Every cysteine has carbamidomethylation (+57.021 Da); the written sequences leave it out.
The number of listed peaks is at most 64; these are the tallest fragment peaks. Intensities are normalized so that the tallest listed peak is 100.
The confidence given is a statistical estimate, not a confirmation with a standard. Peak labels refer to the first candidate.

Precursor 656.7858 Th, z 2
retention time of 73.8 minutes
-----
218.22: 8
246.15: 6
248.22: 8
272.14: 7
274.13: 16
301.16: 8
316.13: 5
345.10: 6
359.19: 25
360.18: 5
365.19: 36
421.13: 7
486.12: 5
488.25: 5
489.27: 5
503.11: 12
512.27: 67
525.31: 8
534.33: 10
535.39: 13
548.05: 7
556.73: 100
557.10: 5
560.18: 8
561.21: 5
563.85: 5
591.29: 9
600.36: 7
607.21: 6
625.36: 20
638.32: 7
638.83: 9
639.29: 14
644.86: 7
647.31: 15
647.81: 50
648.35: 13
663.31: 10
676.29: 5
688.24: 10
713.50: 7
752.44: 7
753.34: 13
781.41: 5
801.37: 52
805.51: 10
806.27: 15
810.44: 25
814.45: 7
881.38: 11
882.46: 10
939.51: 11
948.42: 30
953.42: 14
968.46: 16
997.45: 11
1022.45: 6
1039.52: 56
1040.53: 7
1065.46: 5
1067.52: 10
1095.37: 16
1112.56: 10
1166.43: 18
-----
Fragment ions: 218.22 -> y_2 +AK, 365.19 -> y_3 +M[Oxidation], 512.27 -> y_4 +F, 625.36 -> y_5 +I, 753.34 -> y_6 +Q, 882.46 -> y_7 +E, 997.45 -> y_8 +D, 563.85 -> y_9 2+ +E, 316.13 -> b_3 +[Acetyl]-GSE, 560.18 -> b_5 +DE, 688.24 -> b_6 +Q, 801.37 -> b_7 +I, 948.42 -> b_8 +F, 1095.37 -> b_9 +M[Oxidation], 1166.43 -> b_10 +A, 647.81 -> p-H2O 2+
Candidates:
1) [Acetyl]-GSEDEQIFM[Oxidation]AK (confident, 99%)
Chemical formula: C55H85N13O22S
Monoisotopic mass: 1311.5653 Da
Precursor mass error: -6.3 ppm
Intensity explained: 38%
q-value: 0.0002
Taxon: Prymnesium parvum
Order not shown by the fragments: G1-S2

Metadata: The sample under study is from Prymnesium parvum. Sample conditions: strain: 12B1; material: lyophilized cell pellet; extract: tryptic peptides (urea/SDS lysate). Protease: trypsin. Precursors were fragmented using CID; instrument: Orbitrap Fusion. Fragment m/z values are accurate only to about 0.5.